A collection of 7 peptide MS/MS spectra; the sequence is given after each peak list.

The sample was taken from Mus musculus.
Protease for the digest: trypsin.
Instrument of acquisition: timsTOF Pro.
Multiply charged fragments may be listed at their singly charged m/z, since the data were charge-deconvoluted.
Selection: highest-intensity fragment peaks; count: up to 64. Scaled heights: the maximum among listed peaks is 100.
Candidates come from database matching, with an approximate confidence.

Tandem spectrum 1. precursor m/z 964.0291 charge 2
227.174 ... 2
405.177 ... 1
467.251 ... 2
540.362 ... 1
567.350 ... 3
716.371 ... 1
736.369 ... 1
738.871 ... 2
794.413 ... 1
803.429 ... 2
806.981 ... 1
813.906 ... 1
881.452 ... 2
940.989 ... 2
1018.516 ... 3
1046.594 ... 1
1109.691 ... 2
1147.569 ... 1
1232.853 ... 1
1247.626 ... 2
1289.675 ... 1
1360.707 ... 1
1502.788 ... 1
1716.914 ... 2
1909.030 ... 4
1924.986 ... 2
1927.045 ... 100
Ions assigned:
- y8+, 881.452
- y9+, 1018.516
- y11+, 1247.626
- y12+, 1360.707
- y13++, 716.371
- y14+, 1502.788
- y16+, 1716.914
- b6+, 567.350
- b10+, 1046.594
- parent+, 1927.045
Interpretation: PLLTAAITQHGQHADVVR
Probability: 0.90

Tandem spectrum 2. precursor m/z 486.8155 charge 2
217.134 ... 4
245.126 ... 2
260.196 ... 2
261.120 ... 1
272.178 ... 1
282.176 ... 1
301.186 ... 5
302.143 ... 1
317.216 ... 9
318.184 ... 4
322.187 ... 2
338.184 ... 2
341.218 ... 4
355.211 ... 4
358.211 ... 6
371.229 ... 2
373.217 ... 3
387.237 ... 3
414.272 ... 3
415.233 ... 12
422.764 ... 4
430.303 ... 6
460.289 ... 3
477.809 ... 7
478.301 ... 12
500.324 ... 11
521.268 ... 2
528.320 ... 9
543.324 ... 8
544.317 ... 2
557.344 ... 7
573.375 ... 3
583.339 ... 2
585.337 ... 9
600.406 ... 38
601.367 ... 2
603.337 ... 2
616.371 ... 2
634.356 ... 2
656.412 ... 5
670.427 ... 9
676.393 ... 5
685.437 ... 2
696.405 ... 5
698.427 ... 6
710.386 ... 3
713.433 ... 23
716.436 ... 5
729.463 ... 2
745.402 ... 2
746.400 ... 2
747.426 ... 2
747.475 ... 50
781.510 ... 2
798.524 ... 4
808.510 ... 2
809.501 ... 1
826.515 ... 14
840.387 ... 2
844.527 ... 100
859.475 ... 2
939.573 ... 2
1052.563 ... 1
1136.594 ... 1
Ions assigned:
- y2+, 260.196
- y3+, 317.216
- y4+, 430.303
- y6+, 600.406
- y7+, 747.475
- y8+, 844.527
- y8++, 422.764
- b5+, 543.324
- b6+, 656.412
- b7+, 713.433
- b8+, 826.515
- b3-H2O+, 355.211
- b7-NH3+, 696.405
- b8-H2O+, 808.510
- a7+, 685.437
- a8+, 798.524
- parent-H2O++, 477.809
- parent-NH3++, 478.301
- internal PF-CO, 217.134
- internal PF, 245.126
- internal LGIG, 341.218
- internal PFL, 358.211
- internal PFLG, 415.233
- internal PFLGI, 528.320
- internal PFLGIG, 585.337
Interpretation: KPFLGIGLK
Probability: 0.99

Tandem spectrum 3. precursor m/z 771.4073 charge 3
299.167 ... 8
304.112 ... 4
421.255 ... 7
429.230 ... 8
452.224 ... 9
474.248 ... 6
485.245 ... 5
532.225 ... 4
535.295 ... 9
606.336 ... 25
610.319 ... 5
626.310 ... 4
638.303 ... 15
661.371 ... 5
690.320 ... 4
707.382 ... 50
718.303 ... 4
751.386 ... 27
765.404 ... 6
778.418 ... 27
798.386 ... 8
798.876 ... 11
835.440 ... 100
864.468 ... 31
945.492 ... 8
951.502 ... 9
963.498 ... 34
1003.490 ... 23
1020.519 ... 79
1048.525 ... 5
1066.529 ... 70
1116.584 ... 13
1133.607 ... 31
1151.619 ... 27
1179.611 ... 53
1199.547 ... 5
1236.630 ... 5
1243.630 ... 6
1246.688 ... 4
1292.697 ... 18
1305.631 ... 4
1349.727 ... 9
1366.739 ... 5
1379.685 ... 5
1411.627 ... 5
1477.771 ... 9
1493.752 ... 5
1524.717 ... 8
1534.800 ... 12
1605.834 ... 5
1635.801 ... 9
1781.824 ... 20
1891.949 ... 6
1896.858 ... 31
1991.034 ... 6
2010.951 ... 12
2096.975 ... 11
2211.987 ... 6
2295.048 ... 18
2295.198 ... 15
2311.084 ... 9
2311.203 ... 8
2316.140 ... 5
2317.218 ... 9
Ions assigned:
- y3+, 421.255
- y4+, 535.295
- y5+, 606.336
- y6+, 707.382
- y7+, 778.418
- y8+, 835.440
- y9+, 963.498
- y10+, 1020.519
- y11+, 1133.607
- y12+, 1246.688
- b4+, 452.224
- b5+, 638.303
- b6+, 751.386
- b7+, 864.468
- b8+, 951.502
- b9+, 1066.529
- b10+, 1179.611
- b11+, 1292.697
- b12+, 1349.727
- b13+, 1477.771
- b14+, 1534.800
- b15+, 1605.834
- b18+, 1891.949
- b19+, 1991.034
- y9-H2O+, 945.492
- y10-NH3+, 1003.490
- y11-NH3+, 1116.584
- b9-H2O+, 1048.525
- a10+, 1151.619
- parent-H2O+++, 765.404
- internal LLSD, 429.230
Interpretation: SNHLWLLSDILGQGATANVFR
Probability: 0.99

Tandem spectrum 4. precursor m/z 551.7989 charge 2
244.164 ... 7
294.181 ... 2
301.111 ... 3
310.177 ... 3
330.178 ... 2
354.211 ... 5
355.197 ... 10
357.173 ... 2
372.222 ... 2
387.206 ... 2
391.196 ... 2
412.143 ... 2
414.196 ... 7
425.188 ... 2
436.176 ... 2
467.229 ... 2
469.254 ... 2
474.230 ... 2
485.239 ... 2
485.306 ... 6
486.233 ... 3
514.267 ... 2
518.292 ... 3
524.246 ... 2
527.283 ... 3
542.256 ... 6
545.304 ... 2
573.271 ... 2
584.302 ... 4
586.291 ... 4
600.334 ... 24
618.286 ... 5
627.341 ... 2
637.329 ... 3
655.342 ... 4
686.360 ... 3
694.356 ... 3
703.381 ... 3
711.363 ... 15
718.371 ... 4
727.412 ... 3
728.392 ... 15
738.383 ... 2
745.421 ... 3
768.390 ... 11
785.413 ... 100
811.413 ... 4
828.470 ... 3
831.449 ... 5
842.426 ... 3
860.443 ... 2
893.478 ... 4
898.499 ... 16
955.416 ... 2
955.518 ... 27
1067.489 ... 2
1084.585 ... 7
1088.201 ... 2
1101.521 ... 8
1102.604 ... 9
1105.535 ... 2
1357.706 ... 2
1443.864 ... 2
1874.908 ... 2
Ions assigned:
- y2+, 244.164
- y3+, 372.222
- y4+, 485.306
- y5+, 600.334
- y6+, 728.392
- y7+, 785.413
- y8+, 898.499
- y9+, 955.518
- b6+, 618.286
- y3-H2O+, 354.211
- y3-NH3+, 355.197
- y6-NH3+, 711.363
- y7-NH3+, 768.390
- y9-H2O++, 469.254
- b5-NH3+, 486.233
- internal GQD, 301.111
- internal QDI, 357.173
- internal IGQD, 414.196
Interpretation: FGIGQDIQPK
Probability: 0.99

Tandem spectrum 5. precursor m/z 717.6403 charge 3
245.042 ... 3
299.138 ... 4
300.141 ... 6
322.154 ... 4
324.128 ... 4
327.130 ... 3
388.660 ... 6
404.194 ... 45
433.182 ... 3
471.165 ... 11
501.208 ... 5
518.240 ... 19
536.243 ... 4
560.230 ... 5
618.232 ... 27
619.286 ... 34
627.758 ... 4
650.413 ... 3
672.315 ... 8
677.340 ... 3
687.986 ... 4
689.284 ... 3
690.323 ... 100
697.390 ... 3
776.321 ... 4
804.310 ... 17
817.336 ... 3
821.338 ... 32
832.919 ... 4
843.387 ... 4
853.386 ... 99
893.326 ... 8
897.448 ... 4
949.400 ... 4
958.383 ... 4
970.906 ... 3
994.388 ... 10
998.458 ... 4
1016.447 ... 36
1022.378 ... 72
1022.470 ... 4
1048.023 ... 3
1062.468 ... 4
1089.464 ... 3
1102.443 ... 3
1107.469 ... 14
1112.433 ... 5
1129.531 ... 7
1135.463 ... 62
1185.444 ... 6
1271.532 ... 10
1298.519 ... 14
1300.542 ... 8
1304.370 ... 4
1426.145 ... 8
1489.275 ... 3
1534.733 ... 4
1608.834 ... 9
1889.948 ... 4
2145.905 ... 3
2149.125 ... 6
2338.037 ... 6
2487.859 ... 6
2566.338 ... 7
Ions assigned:
- y3+, 404.194
- y4+, 518.240
- y5+, 619.286
- y6+, 690.323
- y7+, 853.386
- y8+, 1016.447
- y9+, 1129.531
- b3+, 324.128
- b4+, 471.165
- b5+, 618.232
- b6+, 804.310
- b7+, 1022.378
- b8+, 1135.463
- b9+, 1298.519
- b12++, 817.336
- y4-NH3+, 501.208
- y6-H2O+, 672.315
- b7-CH4SO+, 958.383
- b15-NH3++, 994.388
- a6+, 776.321
- a8+, 1107.469
Interpretation: DAHM(ox)FWW(diox)LYYATNPC(cam)K
Probability: 0.90

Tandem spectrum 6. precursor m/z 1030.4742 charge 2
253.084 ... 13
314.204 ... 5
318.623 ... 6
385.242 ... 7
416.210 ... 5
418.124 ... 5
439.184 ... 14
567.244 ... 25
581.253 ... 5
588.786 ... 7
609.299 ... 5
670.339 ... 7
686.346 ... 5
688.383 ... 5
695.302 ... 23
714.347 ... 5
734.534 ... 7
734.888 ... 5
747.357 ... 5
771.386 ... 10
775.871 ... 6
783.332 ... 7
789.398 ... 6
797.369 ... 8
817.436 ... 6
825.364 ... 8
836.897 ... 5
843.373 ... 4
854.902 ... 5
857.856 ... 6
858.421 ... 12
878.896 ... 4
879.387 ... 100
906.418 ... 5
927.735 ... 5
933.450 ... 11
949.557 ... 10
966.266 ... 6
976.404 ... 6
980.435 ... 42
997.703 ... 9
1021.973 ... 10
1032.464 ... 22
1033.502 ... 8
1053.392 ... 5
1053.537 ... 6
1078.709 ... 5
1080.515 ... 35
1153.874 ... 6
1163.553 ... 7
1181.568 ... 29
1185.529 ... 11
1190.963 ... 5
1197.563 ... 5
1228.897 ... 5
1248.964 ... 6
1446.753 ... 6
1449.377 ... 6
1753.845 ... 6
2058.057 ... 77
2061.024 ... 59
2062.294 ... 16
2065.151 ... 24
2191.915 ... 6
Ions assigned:
- y2+, 253.084
- y4+, 439.184
- y6+, 567.244
- y8+, 695.302
- y10+, 879.387
- y11+, 980.435
- b4+, 385.242
- b8+, 789.398
- b10+, 933.450
- b11+, 1080.515
- b12+, 1181.568
- b7-H2O+, 670.339
- b8-H2O+, 771.386
- b9-H2O+, 858.421
- b12-H2O+, 1163.553
Interpretation: ATLVESSTSGFTPSGAGASVSM(ox)
Probability: 0.90

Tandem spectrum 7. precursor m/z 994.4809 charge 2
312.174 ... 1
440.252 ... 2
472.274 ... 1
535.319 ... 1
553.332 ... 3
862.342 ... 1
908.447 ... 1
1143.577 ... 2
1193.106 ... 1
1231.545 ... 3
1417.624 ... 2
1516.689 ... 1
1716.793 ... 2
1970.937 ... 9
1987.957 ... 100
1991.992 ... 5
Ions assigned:
- y2+, 312.174
- y10+, 1231.545
- y11+, 1417.624
- y12+, 1516.689
- y14+, 1716.793
- y15++, 908.447
- b5+, 472.274
- b6-H2O+, 553.332
- parent+, 1987.957
Interpretation: ATVISVWNSDTQNPYHR
Probability: 0.90